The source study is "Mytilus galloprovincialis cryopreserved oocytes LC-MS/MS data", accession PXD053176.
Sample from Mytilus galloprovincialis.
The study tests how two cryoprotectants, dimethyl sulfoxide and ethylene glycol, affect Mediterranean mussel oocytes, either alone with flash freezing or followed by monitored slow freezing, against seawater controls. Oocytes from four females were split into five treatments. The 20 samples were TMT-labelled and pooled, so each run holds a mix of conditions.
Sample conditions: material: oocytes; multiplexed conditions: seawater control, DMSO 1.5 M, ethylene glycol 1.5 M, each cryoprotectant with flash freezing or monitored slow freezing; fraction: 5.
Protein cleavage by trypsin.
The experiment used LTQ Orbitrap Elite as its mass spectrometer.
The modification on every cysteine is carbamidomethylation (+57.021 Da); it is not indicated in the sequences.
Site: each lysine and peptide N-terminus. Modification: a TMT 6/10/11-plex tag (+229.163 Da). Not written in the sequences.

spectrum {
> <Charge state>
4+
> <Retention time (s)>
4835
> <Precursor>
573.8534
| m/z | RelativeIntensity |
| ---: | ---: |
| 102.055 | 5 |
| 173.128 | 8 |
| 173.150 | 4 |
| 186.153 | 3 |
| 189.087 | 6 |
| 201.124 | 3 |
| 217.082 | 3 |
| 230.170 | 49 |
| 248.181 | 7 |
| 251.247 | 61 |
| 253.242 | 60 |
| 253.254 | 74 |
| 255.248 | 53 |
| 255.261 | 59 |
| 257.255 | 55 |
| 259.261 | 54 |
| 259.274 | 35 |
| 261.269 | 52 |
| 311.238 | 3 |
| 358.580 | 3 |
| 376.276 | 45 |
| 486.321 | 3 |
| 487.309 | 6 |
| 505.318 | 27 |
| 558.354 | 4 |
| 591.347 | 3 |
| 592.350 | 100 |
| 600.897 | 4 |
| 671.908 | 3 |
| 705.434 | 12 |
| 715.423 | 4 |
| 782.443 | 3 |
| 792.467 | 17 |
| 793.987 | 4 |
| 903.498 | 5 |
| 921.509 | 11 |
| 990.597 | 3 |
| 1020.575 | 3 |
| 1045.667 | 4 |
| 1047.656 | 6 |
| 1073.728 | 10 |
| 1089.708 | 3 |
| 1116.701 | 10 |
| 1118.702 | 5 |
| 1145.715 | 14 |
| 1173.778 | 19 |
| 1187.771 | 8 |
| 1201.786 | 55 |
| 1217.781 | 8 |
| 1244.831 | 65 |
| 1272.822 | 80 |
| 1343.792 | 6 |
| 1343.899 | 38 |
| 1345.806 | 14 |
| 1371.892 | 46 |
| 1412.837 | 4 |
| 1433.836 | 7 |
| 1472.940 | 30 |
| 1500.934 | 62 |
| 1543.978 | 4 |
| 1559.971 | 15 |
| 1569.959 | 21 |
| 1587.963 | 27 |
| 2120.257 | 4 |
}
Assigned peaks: y(1) 376.28; y(2) 505.32; y(3) 592.35; y(4) 705.43; y(5) 792.47; y(6) 921.51; y(7) 1020.58; b(3) 1073.73; b(3)^3 358.58; b(4) 1201.79; b(5) 1272.82; b(6) 1371.89; b(7) 1500.93; b(8) 1587.96; y(2)-H2O 487.31; y(6)-H2O 903.50; b(8)-H2O 1569.96; a(5) 1244.83; a(6) 1343.90; a(7) 1472.94; a(8) 1559.97; imm(E) 102.06; tag ion 230.17
Best candidate: KKEQAVESISEK - 99%
Precursor error: -1.2 ppm; Explained intensity: 52%; Backbone bonds with an ion: 9 of 11; Protein: Uncharacterized protein (MGAL_10B038345, A0A8B6E769); Organism: Mytilus galloprovincialis; Measured neutral mass: 2291.384 Da; Order taken from the database: K1-E3